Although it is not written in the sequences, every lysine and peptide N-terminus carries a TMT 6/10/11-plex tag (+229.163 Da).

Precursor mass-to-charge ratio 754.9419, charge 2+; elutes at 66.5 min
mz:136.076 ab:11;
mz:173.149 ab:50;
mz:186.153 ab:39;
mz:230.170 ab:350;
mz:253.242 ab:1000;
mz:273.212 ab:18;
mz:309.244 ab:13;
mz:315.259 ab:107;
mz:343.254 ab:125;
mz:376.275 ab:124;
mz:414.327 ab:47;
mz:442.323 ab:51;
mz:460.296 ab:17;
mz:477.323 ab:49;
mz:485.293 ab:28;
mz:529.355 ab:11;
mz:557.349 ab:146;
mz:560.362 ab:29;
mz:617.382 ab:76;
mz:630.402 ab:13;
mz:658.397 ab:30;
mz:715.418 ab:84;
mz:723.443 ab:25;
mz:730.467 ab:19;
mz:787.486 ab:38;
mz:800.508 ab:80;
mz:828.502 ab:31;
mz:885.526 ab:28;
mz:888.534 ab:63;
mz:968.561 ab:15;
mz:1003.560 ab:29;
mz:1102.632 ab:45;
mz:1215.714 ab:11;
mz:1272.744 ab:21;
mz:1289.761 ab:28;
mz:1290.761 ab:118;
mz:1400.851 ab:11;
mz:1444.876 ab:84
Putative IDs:
1. IVDTGIGM[Oxidation]TK | 0.50
2. LVDTGIGM[Oxidation]TK | 0.50
Mass alone cannot separate the I and L versions.
Precursor neutral mass: 1507.869 Da
Peaks accounted for (top candidate): 376.275 -> y1 | 477.323 -> y2 | 343.254 -> b1 | 442.323 -> b2 | 557.349 -> b3 | 658.397 -> b4 | 715.418 -> b5 | 828.502 -> b6 | 885.526 -> b7 | 460.296 -> y2-NH3 | 560.362 -> y3-CH4SO | 617.382 -> y4-CH4SO | 730.467 -> y5-CH4SO | 787.486 -> y6-CH4SO | 888.534 -> y7-CH4SO | 1003.560 -> y8-CH4SO | 1102.632 -> y9-CH4SO | 968.561 -> b8-CH4SO | 315.259 -> a1 | 414.327 -> a2 | 529.355 -> a3 | 630.402 -> a4 | 800.508 -> a6 | 230.170 -> intact tag

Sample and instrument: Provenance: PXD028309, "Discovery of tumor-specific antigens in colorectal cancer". The biological source of the sample is Homo sapiens. CHAPS lysis, W6/32 anti-HLA class I immunoprecipitation of MHC I peptides, TMT labeling (TMT6plex cell lines, TMT10plex tissues), C18 desalting; nanoLC C18 106-min gradient, Orbitrap Exploris 480 positive mode DDA top20. Sample conditions: material: colon tissue (tumor and matched normal adjacent tissue); clinical group: colorectal cancer patient; extract: MHC class I immunoprecipitation (W6/32); tmt channels: normal adjacent tissue (126) and tumor (127N). Peptides were generated by digestion with trypsin. The peptides were measured on Orbitrap Exploris 480.